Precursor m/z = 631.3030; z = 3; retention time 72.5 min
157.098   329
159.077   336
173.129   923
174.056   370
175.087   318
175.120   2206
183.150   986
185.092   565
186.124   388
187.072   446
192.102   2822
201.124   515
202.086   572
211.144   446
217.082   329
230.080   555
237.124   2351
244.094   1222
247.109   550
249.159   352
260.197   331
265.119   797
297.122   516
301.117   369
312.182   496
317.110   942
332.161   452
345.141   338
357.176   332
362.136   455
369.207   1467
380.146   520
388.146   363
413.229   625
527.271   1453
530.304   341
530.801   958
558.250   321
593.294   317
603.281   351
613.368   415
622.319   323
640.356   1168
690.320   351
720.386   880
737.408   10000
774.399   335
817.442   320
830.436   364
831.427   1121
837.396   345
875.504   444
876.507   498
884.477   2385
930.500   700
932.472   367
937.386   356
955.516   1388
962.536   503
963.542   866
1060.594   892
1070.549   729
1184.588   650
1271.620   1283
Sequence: YTDAGLSNDAFPLNTHR 99%
Modifications: none
Chemical formula: C82H122N24O28
Bonds covered: 13 of 16
Source protein: Sarcosine dehydrogenase, mitochondrial (A0A8R2AUL4)
Location: 668-684
Taxon: Bombyx mori
Order not shown by the fragments: Y1-T2, A4-L6
Fragment assignments:
159.077	internal DA-CO
173.129	internal LS-CO
175.120	y1+
183.150	internal PL-CO
187.072	internal DA
201.124	internal LS
211.144	internal PL
217.082	internal TD
230.080	internal ND
237.124	a2+
244.094	internal DAG
247.109	b2-H2O+
265.119	b2+
301.117	internal NDA
312.182	y2+
317.110	internal SND
345.141	internal TDAG
357.176	internal DAGL
362.136	b3-H2O+
369.207	y6++
380.146	b3+
388.146	internal SNDA
413.229	y3+
527.271	y4+
603.281	b6-H2O+
640.356	y5+
690.320	b7-H2O+
720.386	y6-NH3+
737.408	y6+
884.477	y7+
937.386	b9+
955.516	y8+
1070.549	y9+
1184.588	y10+
1271.620	y11+

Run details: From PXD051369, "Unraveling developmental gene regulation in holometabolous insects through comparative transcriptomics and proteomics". Derived from Bombyx mori. Recorded for this sample: material: whole animal; time: pupa, day 3 post-pupation; stage: pupa. The proteins had been digested by trypsin. The instrument was Orbitrap Exploris 480, and the fragmentation method was HCD.